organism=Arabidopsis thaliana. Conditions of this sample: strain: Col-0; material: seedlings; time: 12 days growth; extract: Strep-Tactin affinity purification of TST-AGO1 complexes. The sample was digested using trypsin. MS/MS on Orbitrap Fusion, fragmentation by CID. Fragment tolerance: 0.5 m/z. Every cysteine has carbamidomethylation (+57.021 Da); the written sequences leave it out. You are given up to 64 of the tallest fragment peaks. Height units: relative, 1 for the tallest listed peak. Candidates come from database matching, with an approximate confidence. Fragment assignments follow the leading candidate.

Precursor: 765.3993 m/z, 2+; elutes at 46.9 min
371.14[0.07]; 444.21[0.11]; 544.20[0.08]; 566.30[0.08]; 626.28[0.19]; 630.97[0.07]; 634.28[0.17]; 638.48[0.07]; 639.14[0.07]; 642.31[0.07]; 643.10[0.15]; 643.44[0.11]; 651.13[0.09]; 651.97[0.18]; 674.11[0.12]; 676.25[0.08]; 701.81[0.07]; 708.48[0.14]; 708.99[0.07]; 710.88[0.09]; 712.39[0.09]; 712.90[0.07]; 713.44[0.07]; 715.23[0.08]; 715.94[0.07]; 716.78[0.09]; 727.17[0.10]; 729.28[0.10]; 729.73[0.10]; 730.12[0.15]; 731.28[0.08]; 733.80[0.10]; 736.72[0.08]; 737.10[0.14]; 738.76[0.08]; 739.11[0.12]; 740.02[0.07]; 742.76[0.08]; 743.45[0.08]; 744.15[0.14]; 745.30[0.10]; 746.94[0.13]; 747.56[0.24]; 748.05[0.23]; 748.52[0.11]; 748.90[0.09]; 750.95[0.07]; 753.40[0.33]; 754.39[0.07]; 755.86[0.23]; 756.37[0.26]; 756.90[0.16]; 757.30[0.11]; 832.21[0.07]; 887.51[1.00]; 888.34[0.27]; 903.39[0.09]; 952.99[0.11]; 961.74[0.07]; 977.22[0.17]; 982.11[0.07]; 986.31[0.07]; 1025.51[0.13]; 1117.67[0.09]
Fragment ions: 887.51 (y7) | 888.34 (y7 isotope) | 756.37 (parent-H2O^2+) | 626.28 (b6-NH3) | 651.97 (y11^2+) | 708.48 (y12^2+) | 444.21 (y7^2+) | 643.44 (b6) | 1117.67 (y9) | 676.25 (y5-NH3) | 544.20 (b5)
Proposed sequence: NIANMVPPFDQKR
Estimated probability: 0.99
Runners-up: nothing close
Modified residues: none
Formula: C67H108N20O19S
Theoretical neutral mass: 1528.7820 Da
Precursor error: +1.3 ppm
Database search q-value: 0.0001
Precursor neutral mass: 1528.784 Da